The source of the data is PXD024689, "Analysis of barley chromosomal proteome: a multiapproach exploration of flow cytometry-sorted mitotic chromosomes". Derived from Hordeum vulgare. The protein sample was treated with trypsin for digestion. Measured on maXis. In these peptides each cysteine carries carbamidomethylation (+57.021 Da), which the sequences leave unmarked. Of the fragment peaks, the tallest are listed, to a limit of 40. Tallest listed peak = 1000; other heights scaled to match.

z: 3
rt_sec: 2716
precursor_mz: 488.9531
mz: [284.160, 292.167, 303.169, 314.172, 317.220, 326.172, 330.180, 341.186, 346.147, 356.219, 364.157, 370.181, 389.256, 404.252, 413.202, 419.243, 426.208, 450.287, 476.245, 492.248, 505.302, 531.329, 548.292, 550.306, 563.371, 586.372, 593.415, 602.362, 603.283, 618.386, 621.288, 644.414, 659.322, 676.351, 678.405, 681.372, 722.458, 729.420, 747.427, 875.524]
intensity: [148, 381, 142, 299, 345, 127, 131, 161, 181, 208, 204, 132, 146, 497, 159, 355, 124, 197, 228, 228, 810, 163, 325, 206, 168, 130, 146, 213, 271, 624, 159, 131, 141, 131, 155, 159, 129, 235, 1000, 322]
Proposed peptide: LIEAYKELTSLGK [0.99]
Formula: C67H113N15O21; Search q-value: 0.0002; Measured neutral mass: 1463.837 Da; Residues the ladder does not order: L1-E3, A4-Y5, L11-K13
Peaks accounted for: 292.167 (int. YK), 314.172 (int. IEA), 317.220 (y3), 356.219 (b3), 404.252 (y4), 492.248 (int. EAYK), 505.302 (y5), 618.386 (y6), 729.420 (y7-H2O), 747.427 (y7), 875.524 (y8)